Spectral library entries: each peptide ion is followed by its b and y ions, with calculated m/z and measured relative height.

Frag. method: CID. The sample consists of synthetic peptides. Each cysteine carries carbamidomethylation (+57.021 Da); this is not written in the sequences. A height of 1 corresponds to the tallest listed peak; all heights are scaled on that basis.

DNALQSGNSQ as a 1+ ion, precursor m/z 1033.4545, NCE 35
348.151  0.020 = y3
405.173  0.020 = y4
414.198  0.050 = b4
492.205  0.420 = y5
542.257  0.200 = b5
620.263  0.460 = y6
629.289  0.200 = b6
686.310  0.090 = b7
733.348  0.380 = y7
800.353  0.350 = b8
804.385  0.220 = y8
887.385  1.000 = b9
918.428  0.030 = y9

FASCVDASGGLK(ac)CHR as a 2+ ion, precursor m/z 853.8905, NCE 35
306.145  0.050 = b3
312.178  0.070 = y2
435.224  0.020 = y7(2+)
466.175  0.080 = b4
472.209  0.390 = y3
478.740  0.010 = y8(2+)
514.259  0.040 = y9(2+)
565.244  0.060 = b5
571.772  0.080 = y10(2+)
618.290  0.030 = b12(2+)
621.306  0.130 = y11(2+)
642.314  0.360 = y4
680.271  0.260 = b6
698.305  0.050 = b13(2+)
701.322  0.220 = y12(2+)
744.838  0.880 = y13(2+)
751.308  0.120 = b7
755.398  0.250 = y5
766.835  0.060 = b14(2+)
780.356  0.150 = y14(2+)
812.420  0.400 = y6
838.340  0.110 = b8
869.441  0.600 = y7
895.361  0.080 = b9
952.383  0.020 = b10
956.473  0.700 = y8
1027.510  1.000 = y9
1065.467  0.070 = b11
1142.537  0.880 = y10
1235.573  0.060 = b12
1241.606  0.240 = y11
1395.603  0.040 = b13
1401.636  0.040 = y12
1488.668  0.040 = y13
1532.662  0.120 = b14

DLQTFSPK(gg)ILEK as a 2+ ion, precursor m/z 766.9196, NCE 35
229.118  0.030 = b2
276.155  0.030 = y2
357.177  0.060 = b3
389.239  0.120 = y3
421.261  0.030 = y6(2+)
458.225  0.130 = b4
464.777  0.020 = y7(2+)
502.324  0.070 = y4
538.311  0.010 = y8(2+)
588.835  0.020 = y9(2+)
605.293  0.080 = b5
629.346  0.010 = b10(2+)
652.864  0.140 = y10(2+)
692.325  0.110 = b6
709.406  0.050 = y11(2+)
744.461  0.020 = y5
841.514  0.580 = y6
928.546  1.000 = y7
1031.516  0.030 = b8
1075.615  0.410 = y8
1144.600  0.060 = b9
1176.662  0.430 = y9
1257.684  0.040 = b10
1304.721  0.020 = y10
1386.726  0.050 = b11